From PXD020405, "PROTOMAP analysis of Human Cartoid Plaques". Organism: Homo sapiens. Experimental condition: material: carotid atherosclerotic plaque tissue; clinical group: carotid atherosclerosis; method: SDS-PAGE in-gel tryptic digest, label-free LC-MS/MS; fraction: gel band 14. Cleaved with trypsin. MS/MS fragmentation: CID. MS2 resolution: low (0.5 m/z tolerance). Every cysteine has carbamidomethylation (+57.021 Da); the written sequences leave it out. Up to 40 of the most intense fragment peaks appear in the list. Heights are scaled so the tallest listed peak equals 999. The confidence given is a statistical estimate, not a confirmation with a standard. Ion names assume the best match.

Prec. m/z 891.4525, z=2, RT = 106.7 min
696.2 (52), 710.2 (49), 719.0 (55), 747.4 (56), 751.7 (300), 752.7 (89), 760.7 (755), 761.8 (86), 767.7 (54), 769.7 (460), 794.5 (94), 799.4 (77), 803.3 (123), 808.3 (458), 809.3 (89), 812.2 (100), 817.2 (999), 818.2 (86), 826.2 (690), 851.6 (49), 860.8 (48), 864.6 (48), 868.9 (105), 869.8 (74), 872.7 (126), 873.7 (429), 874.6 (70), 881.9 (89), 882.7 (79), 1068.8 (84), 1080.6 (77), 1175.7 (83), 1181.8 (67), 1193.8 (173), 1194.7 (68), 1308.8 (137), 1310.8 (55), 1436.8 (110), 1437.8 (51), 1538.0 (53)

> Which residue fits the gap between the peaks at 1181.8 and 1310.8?
Observed difference: 129.0. Matching residue: glutamate (E). Residue mass: 129.0.

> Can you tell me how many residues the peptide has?
Length: 15 residues.

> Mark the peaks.
803.3 -> y7; 1068.8 -> y9; 1181.8 -> y10; 1310.8 -> y11; 851.6 -> b7; 1080.6 -> b9; 1193.8 -> b10; 1308.8 -> b11; 1436.8 -> b12; 719.0 -> b12^2; 1538.0 -> b13; 769.7 -> b13^2; 826.2 -> b14^2; 1175.7 -> b10-H2O; 760.7 -> b13-H2O^2; 1194.7 -> b10 iso1; 1437.8 -> b12 iso1

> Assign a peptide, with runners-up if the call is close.
1) EENVEIHQTLDQTLL | 99%

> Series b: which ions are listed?
b7, b9, b10, b11, b12, b13 and b14.

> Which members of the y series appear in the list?
y7, y9, y10 and y11.

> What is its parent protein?
Isoform 2 of Tropomyosin beta chain (TPM2, P07951-2), residues 265 to 279; number of other genes with the same peptide: 1.